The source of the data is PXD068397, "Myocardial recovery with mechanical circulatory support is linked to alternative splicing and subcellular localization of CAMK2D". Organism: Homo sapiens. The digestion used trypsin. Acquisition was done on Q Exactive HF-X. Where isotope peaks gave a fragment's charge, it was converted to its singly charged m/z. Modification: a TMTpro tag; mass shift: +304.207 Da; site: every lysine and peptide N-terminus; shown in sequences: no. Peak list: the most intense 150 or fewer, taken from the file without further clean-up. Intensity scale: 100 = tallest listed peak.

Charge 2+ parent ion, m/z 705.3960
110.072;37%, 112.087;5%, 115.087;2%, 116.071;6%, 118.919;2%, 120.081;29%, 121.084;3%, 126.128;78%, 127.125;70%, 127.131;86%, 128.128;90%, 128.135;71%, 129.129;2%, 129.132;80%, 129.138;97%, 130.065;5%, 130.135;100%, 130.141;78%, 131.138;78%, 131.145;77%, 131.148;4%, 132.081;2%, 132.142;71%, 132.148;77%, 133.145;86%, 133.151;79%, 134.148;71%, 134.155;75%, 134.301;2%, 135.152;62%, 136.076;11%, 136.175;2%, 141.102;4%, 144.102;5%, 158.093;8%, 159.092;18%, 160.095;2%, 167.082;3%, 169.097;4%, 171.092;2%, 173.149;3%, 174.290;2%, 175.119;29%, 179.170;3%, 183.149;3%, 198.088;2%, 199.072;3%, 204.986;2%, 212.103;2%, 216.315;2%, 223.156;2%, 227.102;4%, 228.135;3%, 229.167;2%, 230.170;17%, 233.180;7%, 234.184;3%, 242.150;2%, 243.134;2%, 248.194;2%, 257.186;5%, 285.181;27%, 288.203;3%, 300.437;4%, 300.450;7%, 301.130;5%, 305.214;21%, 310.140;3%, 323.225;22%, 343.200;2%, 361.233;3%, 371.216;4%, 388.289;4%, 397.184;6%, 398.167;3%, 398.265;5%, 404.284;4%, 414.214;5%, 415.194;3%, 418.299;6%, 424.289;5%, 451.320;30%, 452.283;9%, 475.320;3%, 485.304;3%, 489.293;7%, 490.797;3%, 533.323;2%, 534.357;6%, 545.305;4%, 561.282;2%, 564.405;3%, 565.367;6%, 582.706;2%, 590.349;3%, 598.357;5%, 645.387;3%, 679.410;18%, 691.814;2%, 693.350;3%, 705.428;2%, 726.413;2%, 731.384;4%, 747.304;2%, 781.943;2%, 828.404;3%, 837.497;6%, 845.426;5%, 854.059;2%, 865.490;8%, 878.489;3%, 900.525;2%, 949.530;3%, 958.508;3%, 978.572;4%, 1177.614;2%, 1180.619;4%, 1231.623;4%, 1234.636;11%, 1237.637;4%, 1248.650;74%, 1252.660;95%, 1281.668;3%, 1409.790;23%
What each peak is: tag reporter (130.135) | tag reporter (129.138) | tag reporter (128.128) | tag reporter (133.145) | tag reporter (127.131) | tag reporter (129.132) | tag reporter (133.151) | tag reporter (131.138) | tag reporter (130.141) | tag reporter (126.128) | tag reporter (131.145) | tag reporter (132.148) | tag reporter (134.155) | tag reporter (132.142) | tag reporter (134.148) | tag reporter (128.135) | tag reporter (127.125) | tag reporter (135.152) | immonium F (120.081) | y1 (175.119) | p (1409.790) | intact tag (305.214) | b3 (679.410) | immonium W (159.092) | b1 (452.283) | b4 (865.490) | y1-NH3 (158.093) | b2 (565.367) | a4 (837.497) | immonium R-NH3 (112.087) | a1 (424.289) | y3-H2O (414.214) | y6 (845.426) | tag reporter (131.148) | y4 (545.305) | b5 (978.572) | y5 (731.384) | y3-NH3 (415.194) | immonium F M+1 (121.084) | y7 (958.508) | y6-NH3 (828.404) | immonium W M+1 (160.095) | tag reporter (129.129)
Interpretation: FLNWIQER, 0.99
Mods: only the fixed ones; Formula: C60[13C]7H101N15[15N]2O16; Calculated mass: 1408.7788 Da; Mass error: -0.9 ppm; Species: Homo sapiens; Observed mass: 1408.777 Da